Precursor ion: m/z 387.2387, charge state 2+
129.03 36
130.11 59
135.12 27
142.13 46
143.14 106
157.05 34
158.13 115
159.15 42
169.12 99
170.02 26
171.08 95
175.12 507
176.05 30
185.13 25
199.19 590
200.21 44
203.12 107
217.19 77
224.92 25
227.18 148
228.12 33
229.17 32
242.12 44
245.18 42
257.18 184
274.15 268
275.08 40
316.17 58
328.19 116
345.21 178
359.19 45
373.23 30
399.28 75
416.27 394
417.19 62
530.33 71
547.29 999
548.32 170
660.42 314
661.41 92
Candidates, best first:
* ILMAAVR (prob. 99%)
Molecular formula: C34H64N10O8S; Calculated mass: 772.4629 Da; Error: -0.1 ppm; Matched intensity: 79%; Backbone bonds with an ion: 6 of 6; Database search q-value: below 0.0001; From protein: Adenylosuccinate lyase (purB, A0R4I6)
Ions assigned: 175.12 [y1], 274.15 [y2], 345.21 [y3], 416.27 [y4], 547.29 [y5], 660.42 [y6], 227.18 [b2], 157.05 [y1-H2O], 158.13 [y1-NH3], 257.18 [y2-NH3], 328.19 [y3-NH3], 399.28 [y4-NH3], 530.33 [y5-NH3], 199.19 [a2], 417.19 [y4 13C], 548.32 [y5 13C], 661.41 [y6 13C]

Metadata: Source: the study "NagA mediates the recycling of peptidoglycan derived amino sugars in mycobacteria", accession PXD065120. Taxonomy: Mycolicibacterium smegmatis. The sample: material: whole cells; medium: Middlebrook 7H9; time: mid-exponential phase (OD600 0.8); genotype: nagA deletion mutant. Digested with trypsin. What were the spectra measured on? Orbitrap Fusion. Low-resolution MS/MS; allow 0.5 m/z on fragment masses.